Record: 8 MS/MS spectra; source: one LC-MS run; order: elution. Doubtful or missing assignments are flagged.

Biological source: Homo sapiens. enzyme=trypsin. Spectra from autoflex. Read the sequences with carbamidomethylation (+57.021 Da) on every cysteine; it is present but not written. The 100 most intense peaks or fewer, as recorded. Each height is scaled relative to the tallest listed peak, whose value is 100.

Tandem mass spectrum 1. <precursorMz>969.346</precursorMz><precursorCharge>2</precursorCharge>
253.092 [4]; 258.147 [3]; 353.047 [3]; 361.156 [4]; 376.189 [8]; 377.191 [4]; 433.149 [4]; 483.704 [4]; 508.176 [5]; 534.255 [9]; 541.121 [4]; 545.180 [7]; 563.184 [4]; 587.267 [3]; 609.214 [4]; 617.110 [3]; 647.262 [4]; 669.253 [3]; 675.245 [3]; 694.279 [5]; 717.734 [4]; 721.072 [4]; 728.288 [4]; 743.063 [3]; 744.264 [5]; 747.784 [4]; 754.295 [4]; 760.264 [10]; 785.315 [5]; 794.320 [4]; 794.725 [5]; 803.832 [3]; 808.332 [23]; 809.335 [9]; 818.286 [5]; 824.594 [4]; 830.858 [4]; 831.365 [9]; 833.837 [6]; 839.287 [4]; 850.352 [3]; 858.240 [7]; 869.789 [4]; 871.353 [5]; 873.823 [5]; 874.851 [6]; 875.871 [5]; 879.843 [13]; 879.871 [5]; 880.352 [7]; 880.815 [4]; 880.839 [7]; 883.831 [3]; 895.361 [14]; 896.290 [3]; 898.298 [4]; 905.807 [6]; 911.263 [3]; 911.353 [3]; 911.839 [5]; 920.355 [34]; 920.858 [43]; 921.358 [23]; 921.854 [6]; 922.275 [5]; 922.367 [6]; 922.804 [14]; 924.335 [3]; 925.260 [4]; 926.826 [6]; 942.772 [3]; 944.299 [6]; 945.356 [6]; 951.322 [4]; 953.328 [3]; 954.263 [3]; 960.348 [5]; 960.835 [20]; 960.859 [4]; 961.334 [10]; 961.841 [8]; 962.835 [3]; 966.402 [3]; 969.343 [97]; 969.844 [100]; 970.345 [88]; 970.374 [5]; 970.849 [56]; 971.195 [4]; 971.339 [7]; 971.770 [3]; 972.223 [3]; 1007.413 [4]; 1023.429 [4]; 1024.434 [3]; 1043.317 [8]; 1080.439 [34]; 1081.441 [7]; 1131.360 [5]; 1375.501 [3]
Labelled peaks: 376.189 [y4], 377.191 [y4 isotope], 433.149 [int(ASNC)], 534.255 [y6], 545.180 [b7-H2O], 563.184 [b7], 694.279 [y7], 747.784 [y17-H3PO4(2+)], 760.264 [b10-H3PO4], 808.332 [y8], 809.335 [y8 isotope], 858.240 [b10], 895.361 [y9], 920.355 [precursor-H3PO4(2+)], 920.858 [precursor-H3PO4(2+) isotope], 921.358 [precursor-H3PO4(2+) 2nd isotope], 921.854 [precursor-H3PO4(2+) 3rd isotope], 945.356 [b13-H3PO4], 954.263 [b12-H2O], 960.348 [precursor-H2O(2+)], 960.835 [precursor-NH3(2+)], 961.334 [precursor-NH3(2+) isotope], 961.841 [precursor-NH3(2+) 2nd isotope], 966.402 [y10], 969.343 [precursor(2+)], 969.844 [precursor(2+) isotope], 970.345 [precursor(2+) 2nd isotope], 970.849 [precursor(2+) 3rd isotope], 1023.429 [y11], 1024.434 [y11 isotope], 1043.317 [b13], 1080.439 [y12], 1081.441 [y12 isotope], 1375.501 [y15]
Rank 1: SGGSGGCS[Phospho]GAGGASNCGTGSGR [75%]; else S[Phospho]GGSGGCSGAGGASNCGTGSGR [15%]; else SGGS[Phospho]GGCSGAGGASNCGTGSGR [10%]

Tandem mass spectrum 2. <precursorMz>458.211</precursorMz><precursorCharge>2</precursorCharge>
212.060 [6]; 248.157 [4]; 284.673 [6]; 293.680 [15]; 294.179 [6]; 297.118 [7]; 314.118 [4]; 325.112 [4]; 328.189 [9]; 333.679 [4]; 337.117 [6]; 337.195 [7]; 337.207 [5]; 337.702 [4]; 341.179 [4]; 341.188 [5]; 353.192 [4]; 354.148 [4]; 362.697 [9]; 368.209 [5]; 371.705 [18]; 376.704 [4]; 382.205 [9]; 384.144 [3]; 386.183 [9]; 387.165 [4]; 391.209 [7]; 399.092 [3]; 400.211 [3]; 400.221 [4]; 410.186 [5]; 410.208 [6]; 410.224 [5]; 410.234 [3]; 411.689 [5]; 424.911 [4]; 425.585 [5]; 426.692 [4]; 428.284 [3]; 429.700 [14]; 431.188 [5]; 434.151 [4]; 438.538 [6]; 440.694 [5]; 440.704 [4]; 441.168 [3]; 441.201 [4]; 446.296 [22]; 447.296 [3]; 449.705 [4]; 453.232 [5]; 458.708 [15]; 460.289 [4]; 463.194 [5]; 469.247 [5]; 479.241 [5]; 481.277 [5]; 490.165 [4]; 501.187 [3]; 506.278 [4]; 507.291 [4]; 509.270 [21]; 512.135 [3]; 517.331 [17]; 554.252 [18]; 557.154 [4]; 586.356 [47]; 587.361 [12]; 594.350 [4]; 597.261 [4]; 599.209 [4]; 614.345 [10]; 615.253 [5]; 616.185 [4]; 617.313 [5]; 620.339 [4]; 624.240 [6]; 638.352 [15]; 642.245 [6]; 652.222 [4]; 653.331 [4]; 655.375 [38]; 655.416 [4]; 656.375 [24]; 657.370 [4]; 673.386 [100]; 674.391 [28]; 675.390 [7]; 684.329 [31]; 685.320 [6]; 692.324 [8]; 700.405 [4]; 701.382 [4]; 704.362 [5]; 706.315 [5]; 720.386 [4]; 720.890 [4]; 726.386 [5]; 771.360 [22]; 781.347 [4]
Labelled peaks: 293.680 [y6-H3PO4(2+)], 294.179 [y6-H3PO4(2+) isotope], 337.195 [y7-H3PO4(2+)], 386.183 [y7(2+)], 399.092 [b4], 428.284 [y4-H2O], 429.700 [y8(2+)], 446.296 [y4], 447.296 [y4 isotope], 517.331 [y5], 557.154 [b6], 586.356 [y6-H3PO4], 587.361 [y6-H3PO4 isotope], 673.386 [y7-H3PO4], 674.391 [y7-H3PO4 isotope], 675.390 [y7-H3PO4 2nd isotope], 684.329 [y6], 771.360 [y7]
Rank 1: GSSS[Phospho]ASIVK [99%]
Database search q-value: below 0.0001

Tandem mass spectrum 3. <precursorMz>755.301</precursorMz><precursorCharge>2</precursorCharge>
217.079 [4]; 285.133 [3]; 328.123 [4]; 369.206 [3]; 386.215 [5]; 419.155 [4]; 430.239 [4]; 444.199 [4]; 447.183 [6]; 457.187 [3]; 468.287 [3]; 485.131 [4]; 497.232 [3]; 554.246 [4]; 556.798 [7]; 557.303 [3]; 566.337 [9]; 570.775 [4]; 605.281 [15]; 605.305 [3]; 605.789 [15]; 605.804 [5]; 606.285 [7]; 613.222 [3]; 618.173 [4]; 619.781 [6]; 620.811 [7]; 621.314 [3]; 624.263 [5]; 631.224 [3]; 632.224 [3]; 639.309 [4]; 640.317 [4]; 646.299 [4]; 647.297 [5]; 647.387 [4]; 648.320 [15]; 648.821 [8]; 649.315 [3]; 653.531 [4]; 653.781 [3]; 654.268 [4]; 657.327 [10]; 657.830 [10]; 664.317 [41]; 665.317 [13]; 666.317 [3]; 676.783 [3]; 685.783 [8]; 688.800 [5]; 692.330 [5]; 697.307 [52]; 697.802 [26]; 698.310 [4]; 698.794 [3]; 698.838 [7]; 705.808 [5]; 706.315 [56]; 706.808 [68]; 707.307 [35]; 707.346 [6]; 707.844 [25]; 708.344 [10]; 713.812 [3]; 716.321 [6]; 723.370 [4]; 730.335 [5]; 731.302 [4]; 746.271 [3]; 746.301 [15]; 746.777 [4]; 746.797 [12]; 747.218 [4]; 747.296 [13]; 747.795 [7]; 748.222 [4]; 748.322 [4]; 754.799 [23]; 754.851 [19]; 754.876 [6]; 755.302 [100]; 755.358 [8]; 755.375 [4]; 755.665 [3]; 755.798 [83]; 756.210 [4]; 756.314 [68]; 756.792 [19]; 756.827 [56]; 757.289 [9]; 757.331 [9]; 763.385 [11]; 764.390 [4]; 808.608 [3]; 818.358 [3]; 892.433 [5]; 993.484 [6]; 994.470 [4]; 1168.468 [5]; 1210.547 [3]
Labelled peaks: 419.155 [b4-H3PO4], 497.232 [y8(2+)], 566.337 [y5-H3PO4], 570.775 [y9(2+)], 605.281 [y10-H3PO4(2+)], 618.173 [b5], 646.299 [y5-H2O], 647.297 [y5-NH3], 654.268 [y10(2+)], 664.317 [y5], 665.317 [y5 isotope], 666.317 [y5 2nd isotope], 706.315 [precursor-H3PO4(2+)], 746.301 [precursor-H2O(2+)], 746.777 [precursor-NH3(2+)], 746.797 [precursor-H2O(2+) isotope], 747.218 [b6], 747.296 [precursor-H2O(2+) 2nd isotope], 747.795 [precursor-H2O(2+) 3rd isotope], 748.322 [b7-H3PO4], 755.302 [precursor(2+)], 763.385 [y6], 764.390 [y6 isotope], 892.433 [y7], 993.484 [y8], 1168.468 [b10-H3PO4]
Rank 1: DSS[Phospho]FTEVPRS[Phospho]PK [95%]

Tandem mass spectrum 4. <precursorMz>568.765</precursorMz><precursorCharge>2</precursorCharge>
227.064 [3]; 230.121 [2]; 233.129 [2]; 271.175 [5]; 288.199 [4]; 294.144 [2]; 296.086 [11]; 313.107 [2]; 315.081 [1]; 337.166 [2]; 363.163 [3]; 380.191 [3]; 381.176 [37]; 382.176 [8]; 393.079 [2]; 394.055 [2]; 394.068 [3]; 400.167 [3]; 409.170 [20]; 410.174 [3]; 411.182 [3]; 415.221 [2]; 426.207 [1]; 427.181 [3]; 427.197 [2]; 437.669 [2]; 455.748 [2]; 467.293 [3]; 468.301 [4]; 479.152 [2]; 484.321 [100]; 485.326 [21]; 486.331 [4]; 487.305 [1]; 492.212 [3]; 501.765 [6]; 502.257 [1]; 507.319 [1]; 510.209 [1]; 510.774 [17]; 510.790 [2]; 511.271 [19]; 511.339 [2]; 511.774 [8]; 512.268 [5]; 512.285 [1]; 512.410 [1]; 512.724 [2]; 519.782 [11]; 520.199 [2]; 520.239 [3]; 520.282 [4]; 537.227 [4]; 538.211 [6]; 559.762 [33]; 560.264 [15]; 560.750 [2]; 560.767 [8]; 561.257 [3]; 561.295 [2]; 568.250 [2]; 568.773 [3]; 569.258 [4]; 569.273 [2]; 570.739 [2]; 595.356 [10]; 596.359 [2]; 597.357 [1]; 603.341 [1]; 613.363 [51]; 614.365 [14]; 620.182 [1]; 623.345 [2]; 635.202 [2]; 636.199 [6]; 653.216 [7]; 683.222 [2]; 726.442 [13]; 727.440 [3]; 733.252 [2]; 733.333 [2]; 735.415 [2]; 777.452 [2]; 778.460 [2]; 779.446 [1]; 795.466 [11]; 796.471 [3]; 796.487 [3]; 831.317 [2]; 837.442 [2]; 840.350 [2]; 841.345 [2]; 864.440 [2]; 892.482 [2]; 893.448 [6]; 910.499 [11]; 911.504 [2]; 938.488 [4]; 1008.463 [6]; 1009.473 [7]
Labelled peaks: 227.064 [b2-NH3], 271.175 [y2-NH3], 288.199 [y2], 313.107 [b3-H3PO4], 393.079 [b3-H2O], 394.068 [b3-NH3], 455.748 [y8-H3PO4(2+)], 467.293 [y4-NH3], 484.321 [y4], 485.326 [y4 isotope], 486.331 [y4 2nd isotope], 519.782 [precursor-H3PO4(2+)], 520.282 [precursor-H3PO4(2+) isotope], 559.762 [precursor-H2O(2+)], 560.264 [precursor-H2O(2+) isotope], 560.767 [precursor-H2O(2+) 2nd isotope], 595.356 [y5-H2O], 596.359 [y5-H2O isotope], 597.357 [y5-H2O 2nd isotope], 613.363 [y5], 614.365 [y5 isotope], 635.202 [b5-H2O], 636.199 [b5-NH3], 653.216 [b5], 726.442 [y6], 727.440 [y6 isotope], 733.252 [b6-NH3], 795.466 [y7-H3PO4], 796.471 [y7-H3PO4 isotope], 831.317 [b7-H2O], 864.440 [b8-H3PO4], 893.448 [y7], 910.499 [y8-H3PO4], 911.504 [y8-H3PO4 isotope], 1008.463 [y8], 1009.473 [y8 isotope]
Rank 1: QDS[Phospho]LEPVLR [99%]
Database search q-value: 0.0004

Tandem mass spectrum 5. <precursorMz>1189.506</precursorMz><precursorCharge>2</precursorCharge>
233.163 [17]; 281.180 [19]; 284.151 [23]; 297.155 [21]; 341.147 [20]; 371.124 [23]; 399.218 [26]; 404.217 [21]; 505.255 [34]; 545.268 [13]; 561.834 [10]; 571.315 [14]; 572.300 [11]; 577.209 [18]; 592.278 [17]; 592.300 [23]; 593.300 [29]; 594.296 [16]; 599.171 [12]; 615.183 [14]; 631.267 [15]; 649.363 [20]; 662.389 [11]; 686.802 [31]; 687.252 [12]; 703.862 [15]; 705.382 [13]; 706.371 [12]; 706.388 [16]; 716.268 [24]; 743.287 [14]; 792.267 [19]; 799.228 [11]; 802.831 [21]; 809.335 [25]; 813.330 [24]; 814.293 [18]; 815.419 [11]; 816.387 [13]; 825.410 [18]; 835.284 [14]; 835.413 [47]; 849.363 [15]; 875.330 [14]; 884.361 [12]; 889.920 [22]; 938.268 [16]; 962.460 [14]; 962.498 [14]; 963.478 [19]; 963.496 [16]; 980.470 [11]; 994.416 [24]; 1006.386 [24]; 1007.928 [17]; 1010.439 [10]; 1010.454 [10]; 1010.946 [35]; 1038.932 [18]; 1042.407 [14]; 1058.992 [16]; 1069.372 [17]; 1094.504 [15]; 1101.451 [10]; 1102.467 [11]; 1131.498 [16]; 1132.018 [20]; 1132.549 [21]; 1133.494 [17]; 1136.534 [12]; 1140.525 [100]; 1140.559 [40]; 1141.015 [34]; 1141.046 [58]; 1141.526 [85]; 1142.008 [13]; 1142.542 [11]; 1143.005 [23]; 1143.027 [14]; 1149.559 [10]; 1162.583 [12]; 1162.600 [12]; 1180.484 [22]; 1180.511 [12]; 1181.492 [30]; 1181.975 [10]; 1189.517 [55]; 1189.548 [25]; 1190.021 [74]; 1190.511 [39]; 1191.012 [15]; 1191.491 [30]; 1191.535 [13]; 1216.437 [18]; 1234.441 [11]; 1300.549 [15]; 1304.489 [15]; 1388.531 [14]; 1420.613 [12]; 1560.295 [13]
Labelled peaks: 233.163 [a2], 404.217 [y3], 505.255 [y4], 592.300 [y5], 631.267 [b6-H3PO4], 705.382 [y6], 816.387 [y14-H2O(2+)], 825.410 [y14(2+)], 875.330 [b8-H3PO4], 889.920 [y15(2+)], 962.498 [y8], 963.496 [y8 isotope], 1010.454 [y18-H3PO4(2+)], 1140.525 [precursor-H3PO4(2+)], 1162.600 [y10], 1180.511 [precursor-H2O(2+)], 1216.437 [b10]
Rank 1: FLGS[Phospho]DEEDKDSLQELSTEQK [98%]
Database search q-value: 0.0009

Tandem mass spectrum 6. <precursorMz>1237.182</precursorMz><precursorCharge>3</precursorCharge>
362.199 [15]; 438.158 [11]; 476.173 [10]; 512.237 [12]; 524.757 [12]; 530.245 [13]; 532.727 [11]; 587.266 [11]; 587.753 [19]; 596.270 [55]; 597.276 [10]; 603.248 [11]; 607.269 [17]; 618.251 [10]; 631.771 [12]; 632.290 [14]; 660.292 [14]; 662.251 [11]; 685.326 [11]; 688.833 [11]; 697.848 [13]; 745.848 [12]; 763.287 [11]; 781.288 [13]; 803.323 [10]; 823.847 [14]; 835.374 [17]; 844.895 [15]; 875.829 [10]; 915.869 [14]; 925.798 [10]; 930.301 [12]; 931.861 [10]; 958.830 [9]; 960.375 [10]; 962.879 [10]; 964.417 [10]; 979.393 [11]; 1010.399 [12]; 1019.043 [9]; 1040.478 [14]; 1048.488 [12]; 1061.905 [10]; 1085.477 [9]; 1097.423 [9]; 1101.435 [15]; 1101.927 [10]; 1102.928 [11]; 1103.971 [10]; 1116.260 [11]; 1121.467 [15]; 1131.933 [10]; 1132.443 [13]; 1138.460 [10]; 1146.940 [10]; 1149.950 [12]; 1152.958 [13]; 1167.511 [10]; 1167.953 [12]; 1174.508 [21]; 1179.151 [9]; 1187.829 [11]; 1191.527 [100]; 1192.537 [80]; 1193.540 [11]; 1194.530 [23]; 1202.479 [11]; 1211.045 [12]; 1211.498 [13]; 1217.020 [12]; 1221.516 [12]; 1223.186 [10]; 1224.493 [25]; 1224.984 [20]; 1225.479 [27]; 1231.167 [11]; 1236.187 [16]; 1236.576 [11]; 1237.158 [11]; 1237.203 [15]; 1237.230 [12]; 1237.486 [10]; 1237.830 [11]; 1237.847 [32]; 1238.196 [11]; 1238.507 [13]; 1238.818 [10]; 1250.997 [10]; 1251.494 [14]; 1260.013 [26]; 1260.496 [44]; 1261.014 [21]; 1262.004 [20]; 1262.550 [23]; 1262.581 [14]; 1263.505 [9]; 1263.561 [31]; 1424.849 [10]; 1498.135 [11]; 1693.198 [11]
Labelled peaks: 362.199 [y3], 512.237 [b5-H2O], 530.245 [b5], 587.266 [y10-H2O(2+)], 587.753 [y10-NH3(2+)], 596.270 [y10(2+)], 745.848 [y13(2+)], 823.847 [b15-H3PO4(2+)], 835.374 [y7], 1040.478 [b10-H3PO4], 1101.435 [b19-H2O(2+)], 1101.927 [b19-H2O(2+) isotope], 1138.460 [b10], 1167.953 [b20(2+)], 1174.508 [y10-NH3], 1191.527 [y10], 1192.537 [y10 isotope], 1193.540 [y10 2nd isotope], 1224.493 [b21(2+)], 1224.984 [b21(2+) isotope], 1225.479 [b21(2+) 2nd isotope], 1231.167 [precursor-H2O(3+)], 1250.997 [b22-H2O(2+)], 1251.494 [b22-H2O(2+) isotope], 1260.013 [b22(2+)], 1262.581 [y11], 1498.135 [y26-H3PO4(2+)]
Rank 1: ESIAESKS[Phospho]PEMSMQEDCISDIAPMQTDEQTNK [80%]

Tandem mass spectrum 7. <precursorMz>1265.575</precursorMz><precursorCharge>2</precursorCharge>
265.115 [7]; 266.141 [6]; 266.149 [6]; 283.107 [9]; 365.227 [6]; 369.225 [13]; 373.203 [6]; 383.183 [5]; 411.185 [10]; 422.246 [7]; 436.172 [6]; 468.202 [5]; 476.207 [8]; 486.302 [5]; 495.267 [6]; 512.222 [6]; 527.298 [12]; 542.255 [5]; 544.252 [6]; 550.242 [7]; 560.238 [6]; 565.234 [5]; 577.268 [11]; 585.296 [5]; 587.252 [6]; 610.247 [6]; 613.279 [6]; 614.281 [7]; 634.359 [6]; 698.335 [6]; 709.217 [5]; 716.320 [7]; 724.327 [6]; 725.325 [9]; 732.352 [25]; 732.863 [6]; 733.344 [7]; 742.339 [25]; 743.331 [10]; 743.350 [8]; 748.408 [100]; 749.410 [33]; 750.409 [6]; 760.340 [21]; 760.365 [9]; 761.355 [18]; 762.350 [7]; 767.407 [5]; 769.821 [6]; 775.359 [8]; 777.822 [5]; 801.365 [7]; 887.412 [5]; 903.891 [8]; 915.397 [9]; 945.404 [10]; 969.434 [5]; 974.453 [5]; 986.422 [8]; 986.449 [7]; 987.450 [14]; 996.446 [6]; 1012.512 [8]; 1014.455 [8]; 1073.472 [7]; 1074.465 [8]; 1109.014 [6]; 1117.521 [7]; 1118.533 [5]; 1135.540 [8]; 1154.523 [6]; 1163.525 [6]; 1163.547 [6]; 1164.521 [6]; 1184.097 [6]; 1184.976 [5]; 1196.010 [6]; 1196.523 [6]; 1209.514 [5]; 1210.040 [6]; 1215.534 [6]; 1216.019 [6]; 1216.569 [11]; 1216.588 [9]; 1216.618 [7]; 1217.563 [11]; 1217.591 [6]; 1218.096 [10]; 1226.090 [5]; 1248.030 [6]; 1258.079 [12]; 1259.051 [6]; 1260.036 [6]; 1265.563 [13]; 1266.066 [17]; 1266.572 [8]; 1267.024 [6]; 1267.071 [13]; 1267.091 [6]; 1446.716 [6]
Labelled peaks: 266.149 [int(APP)], 369.225 [y3], 411.185 [b4], 422.246 [y4-H2O], 613.279 [b6], 724.327 [y13(2+)], 732.352 [a7], 742.339 [b7-H2O], 748.408 [y7], 749.410 [y7 isotope], 750.409 [y7 2nd isotope], 760.340 [b7], 915.397 [y8], 969.434 [y9-NH3], 986.449 [b9], 1073.472 [y10], 1117.521 [y21-H3PO4(2+)], 1216.588 [precursor-H3PO4(2+)], 1265.563 [precursor(2+)], 1266.066 [precursor(2+) isotope], 1266.572 [precursor(2+) 2nd isotope], 1267.071 [precursor(2+) 3rd isotope], 1446.716 [y14-H3PO4]
Rank 1: TPPDTTFPEPTCLSAS[Phospho]PPNAPPR [75%]; else TPPDTTFPEPTCLS[Phospho]ASPPNAPPR [15%]

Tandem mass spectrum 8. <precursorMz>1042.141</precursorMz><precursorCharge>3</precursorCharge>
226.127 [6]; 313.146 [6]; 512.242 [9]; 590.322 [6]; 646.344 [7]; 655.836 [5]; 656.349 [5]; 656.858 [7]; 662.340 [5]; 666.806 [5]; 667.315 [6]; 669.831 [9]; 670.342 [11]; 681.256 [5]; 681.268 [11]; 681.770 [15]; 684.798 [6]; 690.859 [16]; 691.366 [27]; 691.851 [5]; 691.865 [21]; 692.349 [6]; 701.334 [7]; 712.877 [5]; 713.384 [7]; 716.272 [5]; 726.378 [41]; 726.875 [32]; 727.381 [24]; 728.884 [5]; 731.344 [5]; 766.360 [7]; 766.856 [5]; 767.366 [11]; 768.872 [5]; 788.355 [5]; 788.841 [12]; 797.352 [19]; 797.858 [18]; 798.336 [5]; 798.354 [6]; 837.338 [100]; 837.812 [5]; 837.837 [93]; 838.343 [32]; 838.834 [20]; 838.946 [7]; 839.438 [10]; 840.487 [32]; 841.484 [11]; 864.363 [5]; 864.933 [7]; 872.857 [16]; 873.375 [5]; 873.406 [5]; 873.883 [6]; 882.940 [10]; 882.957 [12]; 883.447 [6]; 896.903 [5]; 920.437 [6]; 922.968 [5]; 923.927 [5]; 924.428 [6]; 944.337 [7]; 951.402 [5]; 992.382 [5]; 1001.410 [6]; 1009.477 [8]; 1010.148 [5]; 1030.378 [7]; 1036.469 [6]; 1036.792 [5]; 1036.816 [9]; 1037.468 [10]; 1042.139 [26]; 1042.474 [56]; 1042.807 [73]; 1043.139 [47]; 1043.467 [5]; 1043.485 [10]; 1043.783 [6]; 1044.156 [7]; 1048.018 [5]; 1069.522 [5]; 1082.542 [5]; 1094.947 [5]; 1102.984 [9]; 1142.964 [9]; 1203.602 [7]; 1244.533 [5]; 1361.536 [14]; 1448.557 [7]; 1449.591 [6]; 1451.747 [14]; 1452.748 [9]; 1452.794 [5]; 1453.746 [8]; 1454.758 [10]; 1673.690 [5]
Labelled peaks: 646.344 [b12-H2O(2+)], 681.268 [y13(2+)], 681.770 [y13(2+) isotope], 690.859 [b13(2+)], 716.272 [y14-NH3(2+)], 726.378 [b14(2+)], 726.875 [b14(2+) isotope], 727.381 [b14(2+) 2nd isotope], 788.355 [y8-H2O], 837.338 [y16(2+)], 837.837 [y16(2+) isotope], 838.343 [y16(2+) 2nd isotope], 838.946 [b16(2+)], 840.487 [b8], 841.484 [b8 isotope], 872.857 [y17(2+)], 1001.410 [y20(2+)], 1009.477 [precursor-H3PO4(3+)], 1030.378 [y10], 1042.139 [precursor(3+)], 1042.474 [precursor(3+) isotope], 1042.807 [precursor(3+) 2nd isotope], 1043.139 [precursor(3+) 3rd isotope], 1048.018 [b20(2+)], 1082.542 [b21-H3PO4(2+)], 1142.964 [y22(2+)], 1361.536 [y13], 1448.557 [y14], 1451.747 [b14], 1452.748 [b14 isotope], 1453.746 [b14 2nd isotope], 1454.758 [b14 3rd isotope], 1673.690 [y16]
Rank 1: KPSLVSDLPWEGAAPQSPSFS[Phospho]GSEDSGSPK [30%]; else KPSLVSDLPWEGAAPQSPSFSGSEDSGS[Phospho]PK [30%]; else KPSLVSDLPWEGAAPQSPSFSGSEDS[Phospho]GSPK [15%]; else KPSLVSDLPWEGAAPQSPSFSGS[Phospho]EDSGSPK [10%]